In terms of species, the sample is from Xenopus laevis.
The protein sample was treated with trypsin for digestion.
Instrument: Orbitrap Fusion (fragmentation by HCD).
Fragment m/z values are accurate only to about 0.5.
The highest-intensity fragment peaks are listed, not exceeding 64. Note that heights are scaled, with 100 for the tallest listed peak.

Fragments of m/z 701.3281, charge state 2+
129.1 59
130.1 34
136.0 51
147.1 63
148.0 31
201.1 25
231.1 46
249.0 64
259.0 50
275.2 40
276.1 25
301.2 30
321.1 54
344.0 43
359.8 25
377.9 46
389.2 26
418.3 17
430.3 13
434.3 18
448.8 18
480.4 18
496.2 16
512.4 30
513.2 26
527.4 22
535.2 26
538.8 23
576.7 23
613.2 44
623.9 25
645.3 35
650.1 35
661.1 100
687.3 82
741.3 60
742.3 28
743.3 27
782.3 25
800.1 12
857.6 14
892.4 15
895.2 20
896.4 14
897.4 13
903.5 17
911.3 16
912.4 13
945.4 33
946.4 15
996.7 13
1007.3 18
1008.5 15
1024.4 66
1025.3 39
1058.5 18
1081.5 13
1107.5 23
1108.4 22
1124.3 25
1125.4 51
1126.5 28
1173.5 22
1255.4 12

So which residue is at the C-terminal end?
E (glutamate).

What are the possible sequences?
IDDIRQPGETEE
How sure: high

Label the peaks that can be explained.
201.1 (a2); 259.0 (y2-H2O); 344.0 (b3); 613.2 (b5); 645.3 (y11^2); 661.1 (y6); 741.3 (b6); 742.3 (b6 M+1); 895.2 (b8); 945.4 (y8); 946.4 (y8 M+1); 1007.3 (b9-NH3); 1008.5 (b9-NH3 M+1); 1024.4 (b9); 1025.3 (b9 M+1); 1058.5 (y9); 1107.5 (b10-H2O); 1125.4 (b10); 1126.5 (b10 M+1); 1173.5 (y10)